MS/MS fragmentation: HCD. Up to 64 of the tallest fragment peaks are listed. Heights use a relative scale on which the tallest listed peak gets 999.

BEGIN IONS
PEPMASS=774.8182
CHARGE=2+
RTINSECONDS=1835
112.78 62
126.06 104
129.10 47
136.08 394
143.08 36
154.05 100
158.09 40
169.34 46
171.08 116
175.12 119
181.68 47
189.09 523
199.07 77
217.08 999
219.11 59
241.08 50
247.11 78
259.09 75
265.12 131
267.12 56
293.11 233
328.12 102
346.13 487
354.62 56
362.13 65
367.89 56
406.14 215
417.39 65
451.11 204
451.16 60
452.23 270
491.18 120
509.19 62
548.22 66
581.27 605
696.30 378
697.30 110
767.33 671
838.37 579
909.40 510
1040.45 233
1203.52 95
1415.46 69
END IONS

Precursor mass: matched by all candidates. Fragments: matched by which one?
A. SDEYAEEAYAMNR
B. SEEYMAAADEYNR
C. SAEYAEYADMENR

Choice B, SEEYMAAADEYNR. Tally of matched b and y ions: 1 for A, 12 for B and 1 for C.

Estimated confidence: confident, 99%
What each peak is: Imm-Y at 136.08 | int AA at 143.08 | y1-NH3 at 158.09 | y1 at 175.12 | a2 at 189.09 | b2-H2O at 199.07 | b2 at 217.08 | int EE-H2O at 241.08 | int EE at 259.09 | int EY-CO at 265.12 | int EY at 293.11 | b3-H2O at 328.12 | b3 at 346.13 | y3 at 452.23 | b4-H2O at 491.18 | b4 at 509.19 | y4 at 581.27 | y5 at 696.30 | y6 at 767.33 | y7 at 838.37 | y8 at 909.40 | y9 at 1040.45 | y10 at 1203.52